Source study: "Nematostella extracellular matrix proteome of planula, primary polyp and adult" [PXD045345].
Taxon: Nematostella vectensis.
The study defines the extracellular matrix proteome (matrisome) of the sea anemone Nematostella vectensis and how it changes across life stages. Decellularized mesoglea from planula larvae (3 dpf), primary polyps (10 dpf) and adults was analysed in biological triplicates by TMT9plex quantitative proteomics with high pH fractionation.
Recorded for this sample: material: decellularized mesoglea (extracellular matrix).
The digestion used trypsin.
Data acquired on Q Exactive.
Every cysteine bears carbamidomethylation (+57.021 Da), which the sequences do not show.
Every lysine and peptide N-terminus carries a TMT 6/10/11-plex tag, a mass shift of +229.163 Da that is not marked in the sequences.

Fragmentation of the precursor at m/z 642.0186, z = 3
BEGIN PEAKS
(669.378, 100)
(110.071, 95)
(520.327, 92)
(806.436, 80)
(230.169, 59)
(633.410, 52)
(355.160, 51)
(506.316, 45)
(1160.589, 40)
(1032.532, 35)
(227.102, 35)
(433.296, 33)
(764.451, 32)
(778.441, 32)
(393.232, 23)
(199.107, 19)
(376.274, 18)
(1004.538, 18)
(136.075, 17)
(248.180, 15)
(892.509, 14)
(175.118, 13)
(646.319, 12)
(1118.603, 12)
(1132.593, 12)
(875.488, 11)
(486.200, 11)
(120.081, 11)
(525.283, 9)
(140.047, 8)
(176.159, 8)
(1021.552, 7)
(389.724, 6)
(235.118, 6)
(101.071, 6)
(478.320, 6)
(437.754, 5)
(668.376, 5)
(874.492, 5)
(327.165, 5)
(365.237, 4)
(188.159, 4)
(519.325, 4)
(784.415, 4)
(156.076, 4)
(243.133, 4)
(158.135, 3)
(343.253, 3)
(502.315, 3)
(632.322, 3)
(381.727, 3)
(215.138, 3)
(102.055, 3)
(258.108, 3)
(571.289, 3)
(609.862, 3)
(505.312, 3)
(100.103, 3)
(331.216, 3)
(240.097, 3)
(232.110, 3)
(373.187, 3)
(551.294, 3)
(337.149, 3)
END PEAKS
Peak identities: 376.274 is y1, 433.296 is y2, 520.327 is y3, 633.410 is y4, 764.451 is y5, 892.509 is y6, 1021.552 is y7, 1118.603 is y8, 393.232 is b1, 506.316 is b2, 669.378 is b3, 806.436 is b4, 1032.532 is b6, 1160.589 is b7, 646.319 is b8^2, 502.315 is y3-H2O, 874.492 is y6-H2O, 875.488 is y6-NH3, 437.754 is y6-H2O^2, 551.294 is y8-NH3^2, 365.237 is a1, 478.320 is a2, 778.441 is a4, 1004.538 is a6, 1132.593 is a7, 199.107 is int(PE-CO), 227.102 is int(PE), 235.118 is int(HP), 240.097 is int(EQ-H2O), 258.108 is int(EQ), 337.149 is int(PEQ-H2O), 355.160 is int(PEQ), 373.187 is int(QMI), 486.200 is int(PEQM), 101.071 is immonium Q, 102.055 is immonium E, 110.071 is immonium H, 136.075 is immonium Y, 230.169 is tag ion
Candidates, best first:
1) YLYHPEQMISGK (0.99)
Modifications: only the fixed ones
Chemical formula: C83[13C]8H140N18[15N]2O23S
Calculated monoisotopic mass: 1923.0330 Da
Mass error: +0.5 ppm
Explained intensity: 88%
Bonds covered: 11 of 11
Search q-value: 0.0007
Protein: Tubulin alpha chain (NEMVEDRAFT_v1g92610, A7RT99)
Protein positions: 85-96
Observed mass: 1923.034 Da
Order taken from the database: none